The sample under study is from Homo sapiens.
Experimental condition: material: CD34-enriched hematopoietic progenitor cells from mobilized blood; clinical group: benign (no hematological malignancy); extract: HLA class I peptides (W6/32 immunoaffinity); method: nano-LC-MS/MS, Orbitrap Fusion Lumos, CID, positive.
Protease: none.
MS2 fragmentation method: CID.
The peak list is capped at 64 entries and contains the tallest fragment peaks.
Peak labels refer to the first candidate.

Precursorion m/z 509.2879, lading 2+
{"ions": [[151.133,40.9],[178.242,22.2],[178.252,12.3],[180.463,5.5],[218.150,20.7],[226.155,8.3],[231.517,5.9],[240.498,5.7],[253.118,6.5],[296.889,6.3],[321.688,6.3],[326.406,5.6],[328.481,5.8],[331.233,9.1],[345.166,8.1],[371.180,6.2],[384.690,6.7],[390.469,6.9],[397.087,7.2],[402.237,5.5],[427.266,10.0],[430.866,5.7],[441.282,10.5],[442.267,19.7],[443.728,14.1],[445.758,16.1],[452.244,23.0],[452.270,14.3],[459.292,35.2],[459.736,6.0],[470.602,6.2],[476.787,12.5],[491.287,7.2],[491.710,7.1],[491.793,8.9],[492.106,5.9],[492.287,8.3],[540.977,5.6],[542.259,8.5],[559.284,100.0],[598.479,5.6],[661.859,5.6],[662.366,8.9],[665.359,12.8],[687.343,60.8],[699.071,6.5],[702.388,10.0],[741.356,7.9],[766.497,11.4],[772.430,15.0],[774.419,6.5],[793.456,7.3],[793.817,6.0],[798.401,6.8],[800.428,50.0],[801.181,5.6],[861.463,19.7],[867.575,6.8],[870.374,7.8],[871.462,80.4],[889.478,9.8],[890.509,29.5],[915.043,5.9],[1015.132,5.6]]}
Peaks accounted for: 559.284 -> b5; 871.462 -> b8; 687.343 -> b6; 800.428 -> b7; 459.292 -> y4; 218.150 -> y2; 442.267 -> y4-NH3; 861.463 -> y8; 772.430 -> a7; 441.282 -> y4-H2O; 331.233 -> y3; 542.259 -> b5-NH3
Top hit: RLSSDQIAK
Estimated confidence: almost certain
Elemental formula: C42H76N14O15; Calculated mass: 1016.5615 Da; Matched intensity: 47%; Backbone bonds with an ion: 5 of 8; From protein: Phosphatidate phosphatase LPIN2 (LPIN2, Q92539); Position in protein: 640-648; Precursor neutral mass: 1016.561 Da